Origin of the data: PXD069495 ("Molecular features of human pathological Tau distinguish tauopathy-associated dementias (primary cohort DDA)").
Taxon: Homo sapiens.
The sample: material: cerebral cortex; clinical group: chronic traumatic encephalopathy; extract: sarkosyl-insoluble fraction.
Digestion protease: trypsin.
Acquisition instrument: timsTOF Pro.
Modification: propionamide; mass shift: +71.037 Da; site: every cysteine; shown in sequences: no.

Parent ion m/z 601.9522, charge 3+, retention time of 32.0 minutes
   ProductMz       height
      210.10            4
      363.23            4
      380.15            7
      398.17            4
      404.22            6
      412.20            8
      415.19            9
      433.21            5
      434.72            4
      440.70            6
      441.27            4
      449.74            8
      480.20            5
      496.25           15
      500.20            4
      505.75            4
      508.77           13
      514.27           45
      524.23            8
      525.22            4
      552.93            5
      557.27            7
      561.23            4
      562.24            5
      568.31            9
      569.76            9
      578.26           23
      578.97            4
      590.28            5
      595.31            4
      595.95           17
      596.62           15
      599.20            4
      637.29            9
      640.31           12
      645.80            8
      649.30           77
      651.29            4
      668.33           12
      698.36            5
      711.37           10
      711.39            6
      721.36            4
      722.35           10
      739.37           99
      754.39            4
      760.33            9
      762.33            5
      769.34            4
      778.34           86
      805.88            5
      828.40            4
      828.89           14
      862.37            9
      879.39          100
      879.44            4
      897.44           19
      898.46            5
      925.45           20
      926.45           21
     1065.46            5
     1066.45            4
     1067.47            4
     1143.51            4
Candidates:
1. GNDKVPGAWTEACEQK (prob. 0.99)
Modifications: only the fixed ones
Share of listed intensity explained: 72%
Bonds covered: 9 of 15
Protein match: Cytosolic 10-formyltetrahydrofolate dehydrogenase (ALDH1L1, O75891)
Location: 226-241
Taxon: Homo sapiens
Measured neutral mass: 1802.835 Da
What each peak is: 398.17 [b4-NH3] | 404.22 [y3] | 412.20 [internal PGAW] | 415.19 [b4] | 496.25 [b5-H2O] | 514.27 [b5] | 524.23 [y8-H2O++] | 561.23 [y4-NH3] | 569.76 [b11-NH3++] | 578.26 [y4] | 595.95 [precursor-H2O+++] | 637.29 [y11-NH3++] | 645.80 [y11++] | 649.30 [y5] | 668.33 [b7] | 721.36 [b8-H2O] | 722.35 [b8-NH3] | 739.37 [b8] | 760.33 [y6-H2O] | 778.34 [y6] | 862.37 [y7-NH3] | 879.39 [y7] | 925.45 [b9] | 926.45 [b9 isotope] | 1065.46 [y8]